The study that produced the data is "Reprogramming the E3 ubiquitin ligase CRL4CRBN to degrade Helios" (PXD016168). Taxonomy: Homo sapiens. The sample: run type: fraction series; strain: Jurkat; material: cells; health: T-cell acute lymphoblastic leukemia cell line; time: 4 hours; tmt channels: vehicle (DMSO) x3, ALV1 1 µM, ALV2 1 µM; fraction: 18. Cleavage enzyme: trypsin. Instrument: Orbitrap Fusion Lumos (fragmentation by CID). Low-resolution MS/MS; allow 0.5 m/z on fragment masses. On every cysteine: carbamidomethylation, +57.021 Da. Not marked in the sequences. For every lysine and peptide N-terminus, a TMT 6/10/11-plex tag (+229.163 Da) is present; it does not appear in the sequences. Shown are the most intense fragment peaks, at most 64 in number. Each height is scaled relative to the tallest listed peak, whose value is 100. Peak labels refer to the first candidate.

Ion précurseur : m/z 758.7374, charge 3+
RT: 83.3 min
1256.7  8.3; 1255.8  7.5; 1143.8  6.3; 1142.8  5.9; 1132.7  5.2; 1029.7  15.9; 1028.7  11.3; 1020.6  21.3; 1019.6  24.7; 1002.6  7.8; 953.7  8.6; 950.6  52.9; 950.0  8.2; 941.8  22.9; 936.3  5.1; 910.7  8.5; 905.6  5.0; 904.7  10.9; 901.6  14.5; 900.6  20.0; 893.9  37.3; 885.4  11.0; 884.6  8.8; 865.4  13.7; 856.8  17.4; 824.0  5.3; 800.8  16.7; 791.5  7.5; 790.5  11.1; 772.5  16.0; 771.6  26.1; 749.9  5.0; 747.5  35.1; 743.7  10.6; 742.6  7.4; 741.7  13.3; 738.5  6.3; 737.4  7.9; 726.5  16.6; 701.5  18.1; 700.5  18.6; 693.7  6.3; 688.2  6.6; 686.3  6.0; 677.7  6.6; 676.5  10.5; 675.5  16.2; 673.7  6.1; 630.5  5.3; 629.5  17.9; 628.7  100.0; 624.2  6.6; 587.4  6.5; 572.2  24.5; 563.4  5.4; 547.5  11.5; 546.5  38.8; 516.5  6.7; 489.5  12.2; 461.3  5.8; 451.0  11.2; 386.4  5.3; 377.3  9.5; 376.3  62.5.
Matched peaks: 376.3 -> y1, 489.5 -> y2, 546.5 -> y3, 675.5 -> y4, 790.5 -> y5, 904.7 -> y6, 1019.6 -> y7, 1132.7 -> y8, 688.2 -> y10++, 516.5 -> b3, 700.5 -> b5, 771.6 -> b6, 900.6 -> b7, 451.0 -> b7++, 1028.7 -> b8, 1142.8 -> b9, 572.2 -> b9++, 1255.8 -> b10, 628.7 -> b10++, 893.9 -> b15++, 950.0 -> b16++, 1002.6 -> y7-NH3, 884.6 -> b15-H2O++, 377.3 -> y1 13C, 547.5 -> y3 13C, 901.6 -> b7 13C, 905.6 -> y6 13C
Match: ASQIAAEQNLDNDEGLK (99%)
Modified residues: only the fixed ones | Calculated mass: 2273.1905 Da | Intensity explained: 54% | Source protein: Programmed cell death 6-interacting protein (PDCD6IP, Q8WUM4) | Organism: Homo sapiens | Measured neutral mass: 2273.190 Da | Peptide ends: one end was not made by the enzyme | Order not fixed by the main ion series: A1-Q3, I4-A5